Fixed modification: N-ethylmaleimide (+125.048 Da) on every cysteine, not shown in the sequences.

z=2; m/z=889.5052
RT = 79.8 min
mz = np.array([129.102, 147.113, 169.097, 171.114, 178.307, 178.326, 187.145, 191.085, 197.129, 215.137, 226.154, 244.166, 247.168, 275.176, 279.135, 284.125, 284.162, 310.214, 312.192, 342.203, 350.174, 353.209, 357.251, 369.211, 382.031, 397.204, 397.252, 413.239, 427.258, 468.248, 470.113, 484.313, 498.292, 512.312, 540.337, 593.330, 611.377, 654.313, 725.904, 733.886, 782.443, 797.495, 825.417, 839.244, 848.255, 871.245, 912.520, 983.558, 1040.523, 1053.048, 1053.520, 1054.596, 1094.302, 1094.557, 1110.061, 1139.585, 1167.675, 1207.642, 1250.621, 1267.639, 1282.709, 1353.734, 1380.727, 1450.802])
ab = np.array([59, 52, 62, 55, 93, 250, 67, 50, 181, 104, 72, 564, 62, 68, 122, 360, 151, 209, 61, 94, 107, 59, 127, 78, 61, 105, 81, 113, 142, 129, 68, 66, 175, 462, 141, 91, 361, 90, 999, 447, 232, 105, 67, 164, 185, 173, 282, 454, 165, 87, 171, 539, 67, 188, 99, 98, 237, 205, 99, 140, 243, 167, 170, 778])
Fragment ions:
147.11 → y1
244.17 → y2
357.25 → y3
797.50 → y7
912.52 → y8
983.56 → y9
1054.60 → y10
1167.68 → y11
1282.71 → y12
1353.73 → y13
1450.80 → y14
725.90 → y14 2+
782.44 → y15 2+
215.14 → b2
129.10 → y1-H2O
226.15 → y2-H2O
197.13 → b2-H2O
310.21 → b3-H2O
593.33 → b6-H2O
187.15 → a2
169.10 → internal PA
284.13 → internal PAD
312.19 → internal TLP
468.25 → internal PADLA
Sequence: LTLPADLAADQAQILPK
Conf.: firm
PTMs: none; Molecular formula: C80H136N20O25; Monoisotopic mass: 1776.9985 Da; Mass error: -1.5 ppm; Intensity explained: 53%; Observed mass: 1776.996 Da; Order not fixed by the main ion series: L1-T2, Q11-I14

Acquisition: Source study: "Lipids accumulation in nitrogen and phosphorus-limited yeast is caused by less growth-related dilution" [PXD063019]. Species listed for the study: Yarrowia lipolytica and Rhodotorula toruloides. Sample conditions: strain: IFO0880; material: cells; method: label-free data-dependent acquisition, Orbitrap Fusion Lumos. The digestion used trypsin. Note that fragmentation was by HCD.